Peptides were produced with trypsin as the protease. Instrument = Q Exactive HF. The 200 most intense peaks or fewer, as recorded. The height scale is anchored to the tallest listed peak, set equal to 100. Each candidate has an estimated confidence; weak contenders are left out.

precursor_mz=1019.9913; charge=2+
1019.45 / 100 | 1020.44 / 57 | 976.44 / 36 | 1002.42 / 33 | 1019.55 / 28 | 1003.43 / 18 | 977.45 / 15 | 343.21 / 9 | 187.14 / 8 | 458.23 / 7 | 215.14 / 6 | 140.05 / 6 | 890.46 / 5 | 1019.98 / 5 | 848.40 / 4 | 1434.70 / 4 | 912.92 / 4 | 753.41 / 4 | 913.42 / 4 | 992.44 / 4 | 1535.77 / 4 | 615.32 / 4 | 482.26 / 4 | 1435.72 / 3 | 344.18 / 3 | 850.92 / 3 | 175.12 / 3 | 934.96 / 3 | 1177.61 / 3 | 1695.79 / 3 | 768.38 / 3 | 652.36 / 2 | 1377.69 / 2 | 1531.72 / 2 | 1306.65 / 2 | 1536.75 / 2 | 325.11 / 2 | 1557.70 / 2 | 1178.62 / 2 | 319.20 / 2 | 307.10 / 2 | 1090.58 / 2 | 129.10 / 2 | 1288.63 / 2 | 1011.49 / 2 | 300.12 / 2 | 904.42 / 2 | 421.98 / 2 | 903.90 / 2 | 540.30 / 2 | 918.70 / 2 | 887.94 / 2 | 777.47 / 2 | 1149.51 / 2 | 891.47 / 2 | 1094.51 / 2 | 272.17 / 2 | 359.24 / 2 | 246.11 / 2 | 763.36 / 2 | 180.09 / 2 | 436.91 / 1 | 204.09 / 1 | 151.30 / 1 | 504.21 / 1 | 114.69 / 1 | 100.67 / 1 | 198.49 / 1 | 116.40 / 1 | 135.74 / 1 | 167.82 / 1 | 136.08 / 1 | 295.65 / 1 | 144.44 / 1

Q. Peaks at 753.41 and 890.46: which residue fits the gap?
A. The gap equals 137.05 and corresponds to histidine (H), which has a residue mass of 137.06.

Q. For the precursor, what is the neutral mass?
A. 2037.968 Da, i.e. (m/z − 1.00728) × 2.

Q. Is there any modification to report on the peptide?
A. Yes. To be listed: carbamidomethylation on C4.

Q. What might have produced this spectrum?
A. TIEC[Carbamidomethyl]TGAESSIHTGIYATK
Posterior probability: 99%

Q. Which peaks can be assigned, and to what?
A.
319.20	y(3)
482.26	y(4)
652.36	y(6)
753.41	y(7)
890.46	y(8)
1090.58	y(10)
1177.61	y(11)
1306.65	y(12)
1377.69	y(13)
1434.70	y(14)
1535.77	y(15)
768.38	y(15)^2+
1695.79	y(16)
848.40	y(16)^2+
912.92	y(17)^2+
215.14	b(2)
344.18	b(3)
504.21	b(4)
1149.51	b(11)
1557.70	b(15)
129.10	y(1)-H2O
1288.63	y(12)-H2O
903.90	y(17)-H2O^2+
187.14	a(2)
1019.98	prec^2+
136.08	imm(Y)
891.47	y(8) isotope
913.42	y(17)^2+ isotope
1178.62	y(11) isotope
1435.72	y(14) isotope

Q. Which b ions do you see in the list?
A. b2, b3, b4, b11 and b15.

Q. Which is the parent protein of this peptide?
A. Sorbitol dehydrogenase (LOC116290256, A0A6P8HKA1, Actinia tenebrosa), residues 244 to 262.